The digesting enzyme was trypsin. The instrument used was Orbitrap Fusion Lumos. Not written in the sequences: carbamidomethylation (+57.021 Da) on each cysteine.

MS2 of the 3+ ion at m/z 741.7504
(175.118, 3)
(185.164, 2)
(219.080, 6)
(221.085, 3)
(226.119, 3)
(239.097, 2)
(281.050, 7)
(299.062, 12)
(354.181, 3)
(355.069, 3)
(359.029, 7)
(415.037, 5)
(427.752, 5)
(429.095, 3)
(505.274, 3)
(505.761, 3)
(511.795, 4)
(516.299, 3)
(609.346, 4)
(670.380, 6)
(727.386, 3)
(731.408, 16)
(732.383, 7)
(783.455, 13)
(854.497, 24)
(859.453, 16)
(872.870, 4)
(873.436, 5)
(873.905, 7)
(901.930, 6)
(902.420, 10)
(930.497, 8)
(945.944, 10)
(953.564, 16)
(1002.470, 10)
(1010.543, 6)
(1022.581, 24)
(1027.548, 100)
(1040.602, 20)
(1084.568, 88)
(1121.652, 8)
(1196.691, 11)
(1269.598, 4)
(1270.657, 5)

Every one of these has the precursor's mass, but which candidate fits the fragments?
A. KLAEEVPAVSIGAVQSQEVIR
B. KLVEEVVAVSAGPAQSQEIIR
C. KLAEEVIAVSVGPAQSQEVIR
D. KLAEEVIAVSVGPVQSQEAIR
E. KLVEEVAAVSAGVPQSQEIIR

KLAEEVIAVSVGPAQSQEVIR, labeled C.

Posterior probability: 99%
Annotated peaks:
- y1, 175.118
- int(GPA), 226.119
- b8^2, 427.752
- y9-H2O^2, 505.274
- y9-NH3^2, 505.761
- b10-H2O^2, 511.795
- b6, 670.380
- y6, 731.408
- b7, 783.455
- b8, 854.497
- y7, 859.453
- y8, 930.497
- b9, 953.564
- y9-NH3, 1010.543
- b10-H2O, 1022.581
- y9, 1027.548
- b10, 1040.602
- y10, 1084.568
- b11-H2O, 1121.652
- b12, 1196.691
- y12, 1270.657